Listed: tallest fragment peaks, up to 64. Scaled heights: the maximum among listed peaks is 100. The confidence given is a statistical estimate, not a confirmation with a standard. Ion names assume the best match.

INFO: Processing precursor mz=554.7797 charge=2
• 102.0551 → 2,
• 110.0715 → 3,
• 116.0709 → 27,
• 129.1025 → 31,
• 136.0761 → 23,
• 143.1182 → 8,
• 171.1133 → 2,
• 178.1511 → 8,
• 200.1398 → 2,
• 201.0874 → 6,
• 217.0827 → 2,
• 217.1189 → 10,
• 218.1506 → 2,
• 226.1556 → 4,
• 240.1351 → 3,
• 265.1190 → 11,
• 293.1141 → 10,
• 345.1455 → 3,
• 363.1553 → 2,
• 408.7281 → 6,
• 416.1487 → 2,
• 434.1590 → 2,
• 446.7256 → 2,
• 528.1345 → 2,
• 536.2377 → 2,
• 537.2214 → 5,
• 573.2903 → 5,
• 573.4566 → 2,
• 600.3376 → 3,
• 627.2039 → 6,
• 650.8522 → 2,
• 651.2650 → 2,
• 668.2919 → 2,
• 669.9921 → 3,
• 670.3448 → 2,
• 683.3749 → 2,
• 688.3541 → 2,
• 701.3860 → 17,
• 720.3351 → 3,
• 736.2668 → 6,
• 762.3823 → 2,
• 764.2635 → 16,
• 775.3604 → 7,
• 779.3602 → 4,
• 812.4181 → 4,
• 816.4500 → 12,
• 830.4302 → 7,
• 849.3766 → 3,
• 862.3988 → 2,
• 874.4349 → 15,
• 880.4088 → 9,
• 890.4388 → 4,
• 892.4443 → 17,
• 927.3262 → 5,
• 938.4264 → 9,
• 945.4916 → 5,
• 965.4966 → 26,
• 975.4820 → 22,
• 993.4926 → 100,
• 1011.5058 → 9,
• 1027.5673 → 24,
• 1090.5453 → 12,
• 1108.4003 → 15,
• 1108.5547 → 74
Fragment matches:
y(1) +P: 116.0709
y(2) +T: 217.1189
y(6): 688.3541
y(7) +K: 816.4500
y(7)^2: 408.7281
y(8) +E: 945.4916
b(2) +YE: 293.1141
b(4) +KD: 536.2377
b(5) +D: 651.2650
b(6) +K: 779.3602
b(7) +L: 892.4443
b(7)^2: 446.7256
b(8) +T: 993.4926
y(6)-18: 670.3448
b(7)-18: 874.4349
b(8)-18: 975.4820
a(2): 265.1190
a(8): 965.4966
precursor: 1108.5547
Imm-E: 102.0551
Imm-Y: 136.0761
Call: YEKDDKLTP
Chance of being right: 99%
Modifications: none
Elemental formula: C49H77N11O18
Matched intensity: 59%
Bond coverage: 8 of 8
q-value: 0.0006
Protein match: Ezrin (EZR, P15311)
Location: 228-236
Species: Homo sapiens
Observed mass: 1107.545 Da

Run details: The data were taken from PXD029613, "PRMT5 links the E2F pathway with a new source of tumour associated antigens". Material from Homo sapiens was analysed. Sample details: strain: HCT116; material: colon cancer cells. Undigested sample; no protease applied. Instrument | Orbitrap Fusion Lumos.